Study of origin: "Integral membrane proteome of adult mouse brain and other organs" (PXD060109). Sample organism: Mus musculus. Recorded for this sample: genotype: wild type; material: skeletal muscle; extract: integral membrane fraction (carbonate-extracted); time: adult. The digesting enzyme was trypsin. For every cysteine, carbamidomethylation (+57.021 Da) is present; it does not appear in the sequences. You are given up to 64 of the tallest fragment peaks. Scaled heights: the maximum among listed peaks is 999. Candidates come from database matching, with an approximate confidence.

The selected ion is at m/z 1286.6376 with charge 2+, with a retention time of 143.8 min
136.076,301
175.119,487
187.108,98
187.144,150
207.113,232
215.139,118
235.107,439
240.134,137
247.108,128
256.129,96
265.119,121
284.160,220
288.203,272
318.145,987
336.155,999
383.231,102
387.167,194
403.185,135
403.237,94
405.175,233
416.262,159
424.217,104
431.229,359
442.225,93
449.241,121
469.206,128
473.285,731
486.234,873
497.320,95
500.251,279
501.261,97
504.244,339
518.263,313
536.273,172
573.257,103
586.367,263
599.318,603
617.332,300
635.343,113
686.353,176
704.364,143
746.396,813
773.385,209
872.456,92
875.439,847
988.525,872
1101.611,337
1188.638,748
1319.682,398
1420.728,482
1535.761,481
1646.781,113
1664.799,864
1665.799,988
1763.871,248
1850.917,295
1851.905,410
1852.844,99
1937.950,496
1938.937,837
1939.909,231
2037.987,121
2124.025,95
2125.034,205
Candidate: AYTISVSSVEDTMSLLECLGQIR (near certain)
Modified residues: only the fixed ones
Calculated monoisotopic mass: 2571.2560 Da
Matched intensity: 78%
Bonds covered: 21 of 22
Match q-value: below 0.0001
Organism: Mus musculus
Precursor neutral mass: 2571.261 Da
Order taken from the database: A1-Y2
Marked peaks:
| m/z | ion |
|---|---|
| 136.076 | imm Y |
| 175.119 | y1 |
| 187.108 | int(SV) |
| 187.144 | int(TI-CO) |
| 207.113 | a2 |
| 215.139 | int(TI) |
| 235.107 | b2 |
| 247.108 | int(YT-H2O) |
| 265.119 | int(YT) |
| 288.203 | y2 |
| 318.145 | b3-H2O |
| 336.155 | b3 |
| 403.185 | int(SSVE) |
| 416.262 | y3 |
| 431.229 | b4-H2O |
| 449.241 | b4 |
| 473.285 | y4 |
| 518.263 | b5-H2O |
| 536.273 | b5 |
| 586.367 | y5 |
| 617.332 | b6-H2O |
| 635.343 | b6 |
| 704.364 | b7-H2O |
| 746.396 | y6 |
| 875.439 | y7 |
| 988.525 | y8 |
| 1101.611 | y9 |
| 1188.638 | y10 |
| 1319.682 | y11 |
| 1420.728 | y12 |
| 1535.761 | y13 |
| 1646.781 | y14-H2O |
| 1664.799 | y14 |
| 1665.799 | y14 13C |
| 1763.871 | y15 |
| 1850.917 | y16 |
| 1851.905 | y16 13C |
| 1937.950 | y17 |
| 1938.937 | y17 13C |
| 2124.025 | y19 |
| 2125.034 | y19 13C |